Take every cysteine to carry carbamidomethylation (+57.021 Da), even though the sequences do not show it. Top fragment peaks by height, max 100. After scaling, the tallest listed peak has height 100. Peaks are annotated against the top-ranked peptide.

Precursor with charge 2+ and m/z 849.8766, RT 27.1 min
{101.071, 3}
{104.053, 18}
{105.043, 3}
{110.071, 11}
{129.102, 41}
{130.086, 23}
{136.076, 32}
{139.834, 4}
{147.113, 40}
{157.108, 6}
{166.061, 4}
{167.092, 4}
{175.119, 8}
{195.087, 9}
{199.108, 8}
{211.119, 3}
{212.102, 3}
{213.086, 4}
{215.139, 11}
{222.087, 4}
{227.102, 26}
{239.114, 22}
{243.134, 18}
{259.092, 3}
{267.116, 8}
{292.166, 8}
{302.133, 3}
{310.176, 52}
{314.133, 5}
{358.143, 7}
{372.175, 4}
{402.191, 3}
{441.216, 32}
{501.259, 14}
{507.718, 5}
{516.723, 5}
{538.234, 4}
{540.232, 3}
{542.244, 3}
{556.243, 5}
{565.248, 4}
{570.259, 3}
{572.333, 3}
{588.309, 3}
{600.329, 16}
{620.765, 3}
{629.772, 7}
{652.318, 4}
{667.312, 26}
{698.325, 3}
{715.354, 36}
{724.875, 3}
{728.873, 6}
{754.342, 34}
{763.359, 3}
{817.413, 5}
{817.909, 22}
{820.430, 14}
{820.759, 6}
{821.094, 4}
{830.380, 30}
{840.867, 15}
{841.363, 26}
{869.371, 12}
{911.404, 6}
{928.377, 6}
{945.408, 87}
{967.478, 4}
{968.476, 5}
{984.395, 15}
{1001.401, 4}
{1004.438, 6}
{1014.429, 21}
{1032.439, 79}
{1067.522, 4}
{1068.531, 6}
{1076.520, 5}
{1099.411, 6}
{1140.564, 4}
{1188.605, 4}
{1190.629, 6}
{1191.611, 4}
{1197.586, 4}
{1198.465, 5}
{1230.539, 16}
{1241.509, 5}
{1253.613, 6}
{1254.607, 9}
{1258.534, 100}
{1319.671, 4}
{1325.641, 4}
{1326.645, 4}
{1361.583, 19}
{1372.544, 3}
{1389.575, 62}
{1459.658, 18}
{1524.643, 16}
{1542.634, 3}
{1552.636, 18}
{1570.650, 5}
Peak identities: 147.113 (y(1)) | 310.176 (y(2)) | 441.216 (y(3)) | 570.259 (y(4)) | 667.312 (y(5)) | 754.342 (y(6)) | 869.371 (y(7)) | 984.395 (y(8)) | 1542.634 (y(13)) | 402.191 (b(3)) | 501.259 (b(4)) | 600.329 (b(5)) | 715.354 (b(6)) | 830.380 (b(7)) | 945.408 (b(8)) | 1032.439 (b(9)) | 516.723 (b(9) 2+) | 565.248 (b(10) 2+) | 1258.534 (b(11)) | 629.772 (b(11) 2+) | 1389.575 (b(12)) | 1552.636 (b(13)) | 129.102 (y(1)-H2O) | 130.086 (y(1)-NH3) | 292.166 (y(2)-H2O) | 1524.643 (y(13)-H2O) | 698.325 (b(6)-NH3) | 928.377 (b(8)-NH3) | 1014.429 (b(9)-H2O) | 507.718 (b(9)-H2O 2+) | 556.243 (b(10)-H2O 2+) | 1241.509 (b(11)-NH3) | 620.765 (b(11)-H2O 2+) | 1372.544 (b(12)-NH3) | 572.333 (a(5)) | 1004.438 (a(9)) | 1230.539 (a(11)) | 1361.583 (a(12)) | 840.867 (prec-H2O 2+) | 841.363 (prec-NH3 2+) | 199.108 (internal-PE-CO) | 227.102 (internal-PE) | 314.133 (internal-SPE) | 358.143 (internal-PEM) | 104.053 (imm M) | 136.076 (imm Y)
Best hit: RNMVVDDDSPEMYK
Certainty: high, 99%
Mods: none; Theoretical neutral mass: 1697.7389 Da; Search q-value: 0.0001; Protein: Nexilin (NEXN, Q0ZGT2); Taxon: Homo sapiens; Neutral mass: 1697.739 Da; Residues the ladder does not order: N2-M3

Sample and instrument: The sample under study is from Homo sapiens. Sample conditions: material: right atrium biopsy; clinical group: mitral valve regurgitation; fraction: 2. Digestion: trypsin. Instrument and fragmentation method: Q Exactive, HCD.